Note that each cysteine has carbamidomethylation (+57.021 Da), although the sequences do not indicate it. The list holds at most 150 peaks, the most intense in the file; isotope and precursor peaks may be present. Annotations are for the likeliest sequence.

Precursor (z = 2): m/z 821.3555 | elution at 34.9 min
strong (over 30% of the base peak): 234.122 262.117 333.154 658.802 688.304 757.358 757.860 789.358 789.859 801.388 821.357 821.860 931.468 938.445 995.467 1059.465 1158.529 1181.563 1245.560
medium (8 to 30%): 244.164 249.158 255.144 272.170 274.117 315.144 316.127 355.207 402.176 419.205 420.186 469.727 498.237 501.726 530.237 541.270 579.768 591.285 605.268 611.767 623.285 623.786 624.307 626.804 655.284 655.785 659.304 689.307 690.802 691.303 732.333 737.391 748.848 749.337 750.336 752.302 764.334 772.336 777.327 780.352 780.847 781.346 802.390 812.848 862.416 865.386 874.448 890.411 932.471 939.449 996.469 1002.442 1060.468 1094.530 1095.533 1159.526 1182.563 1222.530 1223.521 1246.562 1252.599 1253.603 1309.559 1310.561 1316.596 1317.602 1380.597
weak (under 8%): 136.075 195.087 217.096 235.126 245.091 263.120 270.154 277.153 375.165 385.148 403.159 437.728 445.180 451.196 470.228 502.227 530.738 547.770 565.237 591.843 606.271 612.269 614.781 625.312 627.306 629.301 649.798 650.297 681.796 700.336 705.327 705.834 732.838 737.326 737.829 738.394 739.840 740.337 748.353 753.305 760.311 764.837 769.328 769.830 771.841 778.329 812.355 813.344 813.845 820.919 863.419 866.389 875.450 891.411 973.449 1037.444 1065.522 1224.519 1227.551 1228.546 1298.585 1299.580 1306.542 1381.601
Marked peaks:
* 136.075 = immonium Y
* 234.122 = a2
* 235.126 = a2 isotope
* 245.091 = b2-NH3
* 255.144 = y2-NH3
* 262.117 = b2
* 263.120 = b2 isotope
* 272.170 = y2
* 315.144 = b3-H2O
* 316.127 = b3-NH3
* 333.154 = b3
* 355.207 = y3-CH4SO
* 402.176 = b4-H2O
* 403.159 = b4-NH3
* 419.205 = y3
* 420.186 = b4
* 445.180 = internal SYGH
* 469.727 = y8-CH4SO++
* 470.228 = y8-CH4SO++ isotope
* 498.237 = y9-CH4SO++
* 501.726 = y8++
* 502.227 = y8++ isotope
* 530.237 = y9++
* 530.738 = y9++ isotope
* 541.270 = y5-CH4SO
* 565.237 = b5-H2O
* 579.768 = y10-CH4SO++
* 605.268 = y5
* 606.271 = y5 isotope
* 611.767 = y10++
* 612.269 = y10++ isotope
* 623.285 = y11-CH4SO++
* 623.786 = y11-CH4SO++ isotope
* 655.284 = y11++
* 655.785 = y11++ isotope
* 658.802 = y12-CH4SO++
* 659.304 = y12-CH4SO++ isotope
* 681.796 = y12-H2O++
* 688.304 = y6-CH4SO
* 689.307 = y6-CH4SO isotope
* 690.802 = y12++
* 691.303 = y12++ isotope
* 732.333 = y13-CH4SO++
* 732.838 = y13-CH4SO++ isotope
* 749.337 = a7
* 750.336 = a7 isotope
* 752.302 = y6
* 753.305 = y6 isotope
* 764.334 = y13++
* 764.837 = y13++ isotope
* 777.327 = b7
* 778.329 = b7 isotope
* 789.358 = prec-CH4SO++
* 789.859 = prec-CH4SO++ isotope
* 801.388 = y7-CH4SO
* 802.390 = y7-CH4SO isotope
* 812.355 = prec-H2O++
* 812.848 = prec-NH3++
* 813.344 = prec-NH3++ isotope
* 813.845 = prec-NH3++ 2nd isotope
* 821.357 = prec++
* 821.860 = prec++ isotope
* 862.416 = a8
* 863.419 = a8 isotope
* 865.386 = y7
* 866.389 = y7 isotope
* 890.411 = b8
* 891.411 = b8 isotope
* 938.445 = y8-CH4SO
* 939.449 = y8-CH4SO isotope
* 973.449 = b9-CH4SO
* 995.467 = y9-CH4SO
* 996.469 = y9-CH4SO isotope
* 1002.442 = y8
* 1037.444 = b9
* 1059.465 = y9
* 1060.468 = y9 isotope
* 1158.529 = y10-CH4SO
* 1159.526 = y10-CH4SO isotope
* 1222.530 = y10
* 1245.560 = y11-CH4SO
* 1246.562 = y11-CH4SO isotope
* 1306.542 = b12-CH4SO
* 1309.559 = y11
* 1310.561 = y11 isotope
* 1316.596 = y12-CH4SO
* 1317.602 = y12-CH4SO isotope
* 1380.597 = y12
* 1381.601 = y12 isotope
Hits:
  NFASYGHLM(+15.99)GEM(+15.99)PR | 0.99
Modified residues: oxidation on M9 and oxidation on M12 | Molecular formula: C70H104N20O22S2 | Calculated monoisotopic mass: 1640.7075 Da | Explained intensity: 72% | Backbone bonds with an ion: 11 of 13 | Neutral mass: 1640.696 Da | Order not fixed by the main ion series: G10-E11, P13-R14

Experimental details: Enzymatic digestion was performed using trypsin. Instrument: Orbitrap Fusion Lumos; fragmentation: HCD.